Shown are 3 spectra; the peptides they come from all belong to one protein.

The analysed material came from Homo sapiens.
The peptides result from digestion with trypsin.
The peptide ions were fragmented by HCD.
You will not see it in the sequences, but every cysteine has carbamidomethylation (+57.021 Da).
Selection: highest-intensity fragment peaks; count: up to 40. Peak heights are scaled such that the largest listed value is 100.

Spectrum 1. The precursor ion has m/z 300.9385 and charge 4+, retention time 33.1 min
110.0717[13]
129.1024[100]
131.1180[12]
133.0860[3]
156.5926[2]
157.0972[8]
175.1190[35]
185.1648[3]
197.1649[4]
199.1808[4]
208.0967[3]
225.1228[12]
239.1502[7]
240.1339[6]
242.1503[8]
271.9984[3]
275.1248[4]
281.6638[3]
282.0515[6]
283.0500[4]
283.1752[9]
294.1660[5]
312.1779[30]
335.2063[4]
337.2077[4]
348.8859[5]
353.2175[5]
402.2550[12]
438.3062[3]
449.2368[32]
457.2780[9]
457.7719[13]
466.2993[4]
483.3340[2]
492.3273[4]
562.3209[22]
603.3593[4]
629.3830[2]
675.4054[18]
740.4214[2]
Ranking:
1. GVLQKLIHHR, confident
Identified fragments:
110.0717[13] [imm. H]
129.1024[100] [a2]
131.1180[12] [?]
133.0860[3] [?]
156.5926[2] [y2²⁺]
157.0972[8] [b2]
175.1190[35] [y1]
185.1648[3] [?]
197.1649[4] [?]
199.1808[4] [?]
208.0967[3] [?]
225.1228[12] [y3²⁺]
239.1502[7] [?]
240.1339[6] [?]
242.1503[8] [internal-LQ]
271.9984[3] [?]
275.1248[4] [internal-HH]
281.6638[3] [y4²⁺]
282.0515[6] [?]
283.0500[4] [?]
283.1752[9] [?]
294.1660[5] [y2-H2O]
312.1779[30] [y2]
335.2063[4] [?]
337.2077[4] [?]
348.8859[5] [y8³⁺]
353.2175[5] [?]
402.2550[12] [y6²⁺]
438.3062[3] [?]
449.2368[32] [y3]
457.2780[9] [?]
457.7719[13] [y7-NH3²⁺]
466.2993[4] [?]
483.3340[2] [?]
492.3273[4] [internal-KLIH]
562.3209[22] [y4]
603.3593[4] [?]
629.3830[2] [?]
675.4054[18] [y5]
740.4214[2] [?]

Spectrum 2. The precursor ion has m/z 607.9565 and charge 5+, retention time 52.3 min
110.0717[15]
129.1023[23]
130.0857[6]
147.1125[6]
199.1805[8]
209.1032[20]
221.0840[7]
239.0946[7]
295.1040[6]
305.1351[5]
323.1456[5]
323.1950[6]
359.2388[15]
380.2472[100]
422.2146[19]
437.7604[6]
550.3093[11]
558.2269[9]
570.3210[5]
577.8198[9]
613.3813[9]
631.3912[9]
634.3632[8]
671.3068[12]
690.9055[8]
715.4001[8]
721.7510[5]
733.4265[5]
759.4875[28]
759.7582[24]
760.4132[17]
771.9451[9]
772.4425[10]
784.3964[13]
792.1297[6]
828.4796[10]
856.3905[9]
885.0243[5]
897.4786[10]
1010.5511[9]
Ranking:
1. HANVKIFSEKLLLLLNRGDDPVRIFK, confident
Identified fragments:
110.0717[15] [imm. H]
129.1023[23] [y1-H2O]
130.0857[6] [y1-NH3]
147.1125[6] [y1]
199.1805[8] [?]
209.1032[20] [b2]
221.0840[7] [?]
239.0946[7] [?]
295.1040[6] [?]
305.1351[5] [b3-H2O]
323.1456[5] [b3]
323.1950[6] [b6-H2O²⁺]
359.2388[15] [?]
380.2472[100] [y6²⁺]
422.2146[19] [b4]
437.7604[6] [y7²⁺]
550.3093[11] [b5]
558.2269[9] [?]
570.3210[5] [?]
577.8198[9] [b10²⁺]
613.3813[9] [internal-PVRIF]
631.3912[9] [?]
634.3632[8] [b11²⁺]
671.3068[12] [?]
690.9055[8] [b12²⁺]
715.4001[8] [y12²⁺]
721.7510[5] [?]
733.4265[5] [?]
759.4875[28] [y6]
759.7582[24] [b20³⁺]
760.4132[17] [?]
771.9451[9] [y13²⁺]
772.4425[10] [y13²⁺ 13C]
784.3964[13] [?]
792.1297[6] [?]
828.4796[10] [y14²⁺]
856.3905[9] [?]
885.0243[5] [y15²⁺]
897.4786[10] [?]
1010.5511[9] [?]

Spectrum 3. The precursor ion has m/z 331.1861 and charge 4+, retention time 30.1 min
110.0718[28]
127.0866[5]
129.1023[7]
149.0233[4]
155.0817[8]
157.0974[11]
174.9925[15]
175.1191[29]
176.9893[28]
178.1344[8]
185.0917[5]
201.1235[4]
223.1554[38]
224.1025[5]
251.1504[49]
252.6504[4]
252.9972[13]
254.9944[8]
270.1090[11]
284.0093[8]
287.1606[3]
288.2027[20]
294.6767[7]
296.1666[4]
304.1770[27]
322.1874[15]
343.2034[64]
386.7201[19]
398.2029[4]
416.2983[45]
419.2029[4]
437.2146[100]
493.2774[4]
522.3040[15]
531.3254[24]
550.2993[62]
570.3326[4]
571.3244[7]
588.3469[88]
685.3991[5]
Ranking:
1. HIADLSPGDKLR, confident
Identified fragments:
110.0718[28] [imm. H]
127.0866[5] [internal-PG-CO]
129.1023[7] [?]
149.0233[4] [?]
155.0817[8] [internal-PG]
157.0974[11] [internal-SP-CO]
174.9925[15] [?]
175.1191[29] [y1]
176.9893[28] [?]
178.1344[8] [?]
185.0917[5] [internal-SP]
201.1235[4] [internal-LS]
223.1554[38] [a2]
224.1025[5] [?]
251.1504[49] [b2]
252.6504[4] [?]
252.9972[13] [?]
254.9944[8] [?]
270.1090[11] [internal-PGD]
284.0093[8] [?]
287.1606[3] [?]
288.2027[20] [y2]
294.6767[7] [y5²⁺]
296.1666[4] [?]
304.1770[27] [b3-H2O]
322.1874[15] [b3]
343.2034[64] [y6²⁺]
386.7201[19] [y7²⁺]
398.2029[4] [internal-PGDK]
416.2983[45] [y3]
419.2029[4] [b4-H2O]
437.2146[100] [b4]
493.2774[4] [?]
522.3040[15] [a5]
531.3254[24] [y4]
550.2993[62] [b5]
570.3326[4] [y5-H2O]
571.3244[7] [y5-NH3]
588.3469[88] [y5]
685.3991[5] [y6]

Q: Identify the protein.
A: NCK-interacting protein with SH3 domain (NCKIPSD, Q9NZQ3).

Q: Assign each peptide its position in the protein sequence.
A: GVLQKLIHHR (91-100), HANVKIFSEKLLLLLNRGDDPVRIFK (580-605), HIADLSPGDKLR (646-657).

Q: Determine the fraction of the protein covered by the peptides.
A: Residues covered: 48; residues in the protein: 722; coverage: 7%.